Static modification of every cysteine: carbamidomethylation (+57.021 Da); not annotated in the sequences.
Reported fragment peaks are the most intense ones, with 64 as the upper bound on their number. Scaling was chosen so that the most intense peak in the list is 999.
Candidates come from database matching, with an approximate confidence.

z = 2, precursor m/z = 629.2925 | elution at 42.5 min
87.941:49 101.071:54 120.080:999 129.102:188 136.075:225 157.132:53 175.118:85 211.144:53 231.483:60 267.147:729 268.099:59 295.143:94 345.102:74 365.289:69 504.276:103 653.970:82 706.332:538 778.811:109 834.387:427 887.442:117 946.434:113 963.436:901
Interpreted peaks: y_1 at 175.118, y_4 at 504.276, y_6 at 706.332, y_7 at 834.387, y_8 at 963.436, b_2 at 295.143, a_2 at 267.147, immonium Q at 101.071, immonium F at 120.080
Candidate: FFEQSDLESR (99%)
Modifications: none; Share of listed intensity explained: 76%; Bond coverage: 5 of 9; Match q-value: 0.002; Observed mass: 1256.570 Da; Stretches of unproven order: S5-D6, L7-S9

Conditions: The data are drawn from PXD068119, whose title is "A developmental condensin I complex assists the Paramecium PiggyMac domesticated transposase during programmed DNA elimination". The specimen is from Paramecium tetraurelia. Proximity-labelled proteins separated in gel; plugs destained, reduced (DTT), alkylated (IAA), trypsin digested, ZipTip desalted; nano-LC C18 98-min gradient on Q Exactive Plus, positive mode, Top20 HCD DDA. Digestion enzyme: trypsin.